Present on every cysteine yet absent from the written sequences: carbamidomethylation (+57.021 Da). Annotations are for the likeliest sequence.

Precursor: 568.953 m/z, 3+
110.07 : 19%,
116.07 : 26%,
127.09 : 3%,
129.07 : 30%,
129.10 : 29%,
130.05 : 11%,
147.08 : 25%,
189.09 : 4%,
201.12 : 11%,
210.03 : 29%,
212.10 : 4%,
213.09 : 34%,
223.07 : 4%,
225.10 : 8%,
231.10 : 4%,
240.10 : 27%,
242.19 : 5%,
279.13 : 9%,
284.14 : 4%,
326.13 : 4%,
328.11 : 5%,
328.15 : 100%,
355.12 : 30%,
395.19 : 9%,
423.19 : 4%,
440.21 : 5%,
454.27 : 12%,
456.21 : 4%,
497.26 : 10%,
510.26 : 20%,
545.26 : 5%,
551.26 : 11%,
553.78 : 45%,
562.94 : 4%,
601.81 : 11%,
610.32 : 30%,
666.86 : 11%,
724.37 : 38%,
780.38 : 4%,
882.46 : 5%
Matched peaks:
| m/z | ion |
|---|---|
| 147.08 | y1 +Q |
| 284.14 | y2 +H |
| 497.26 | y4 +GR |
| 882.46 | y7 +EQK |
| 510.26 | y8 2+ +H |
| 553.78 | y9 2+ +S |
| 610.32 | y10 2+ +L |
| 666.86 | y11 2+ +L |
| 724.37 | y12 2+ +D |
| 129.07 | y1-H2O |
| 130.05 | y1-NH3 |
| 545.26 | y9-NH3 2+ |
| 601.81 | y10-NH3 2+ |
| 240.10 | b2-H2O |
| 355.12 | b3-H2O |
| 562.94 | prec-H2O 3+ |
| 201.12 | internal LS |
| 225.10 | internal SH |
| 110.07 | Imm-H |
Possible sequences:
1) EQDLLSHEQKGRHQ [firm]
PTMs: none
Formula: C70H113N25O25
Monoisotopic mass: 1703.8339 Da
Protein match: Semenogelin-1 (SEMG1, P04279)
Residues: 414-427
Species: Homo sapiens
Measured neutral mass: 1703.837 Da

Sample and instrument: Taxonomy: Homo sapiens. Fragmentation | HCD.